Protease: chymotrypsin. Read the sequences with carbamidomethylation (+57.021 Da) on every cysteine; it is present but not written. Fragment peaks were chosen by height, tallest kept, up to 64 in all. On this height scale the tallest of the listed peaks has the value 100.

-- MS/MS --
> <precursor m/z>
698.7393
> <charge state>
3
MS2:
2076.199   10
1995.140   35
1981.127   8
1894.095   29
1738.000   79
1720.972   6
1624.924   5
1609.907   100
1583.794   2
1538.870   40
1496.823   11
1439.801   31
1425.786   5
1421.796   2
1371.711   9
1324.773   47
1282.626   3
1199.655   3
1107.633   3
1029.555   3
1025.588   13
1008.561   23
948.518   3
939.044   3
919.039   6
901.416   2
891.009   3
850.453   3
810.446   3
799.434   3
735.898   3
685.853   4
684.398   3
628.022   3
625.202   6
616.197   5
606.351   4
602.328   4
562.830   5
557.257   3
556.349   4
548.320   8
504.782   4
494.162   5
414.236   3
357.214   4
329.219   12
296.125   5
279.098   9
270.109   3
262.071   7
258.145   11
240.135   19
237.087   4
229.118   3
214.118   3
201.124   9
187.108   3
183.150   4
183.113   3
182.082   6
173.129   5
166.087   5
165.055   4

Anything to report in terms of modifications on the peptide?
Nope.

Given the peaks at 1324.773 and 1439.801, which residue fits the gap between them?
The match is aspartate (D): gap 115.028, residue mass 115.027.

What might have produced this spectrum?
VTGVKAVDSLVPIGRGQREL
Assignment confidence: high

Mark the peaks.
173.129 a(2); 183.113 b(2)-H2O; 201.124 b(2); 240.135 b(3)-H2O; 258.145 b(3); 329.219 a(4); 357.214 b(4); 414.236 internal-KAVD; 504.782 y(9)-NH3++; 556.349 b(6); 562.830 y(10)++; 602.328 y(5); 919.039 y(17)++; 939.044 y(18)-NH3++; 1008.561 y(9)-NH3; 1025.588 y(9); 1107.633 y(10)-NH3; 1324.773 y(12); 1421.796 y(13)-H2O; 1439.801 y(13); 1538.870 y(14); 1609.907 y(15); 1720.972 y(16)-NH3; 1738.000 y(16); 1894.095 y(18); 1995.140 y(19)

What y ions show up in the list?
y5, y9, y10, y12, y13, y14, y15, y16, y17, y18 and y19.

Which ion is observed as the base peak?
That peak, m/z 1609.907, is y(15): the last 15 residues (AVDSLVPIGRGQREL), charge 1+.

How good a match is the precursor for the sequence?
Calculated m/z 698.7392 implies an error of +0.2 ppm.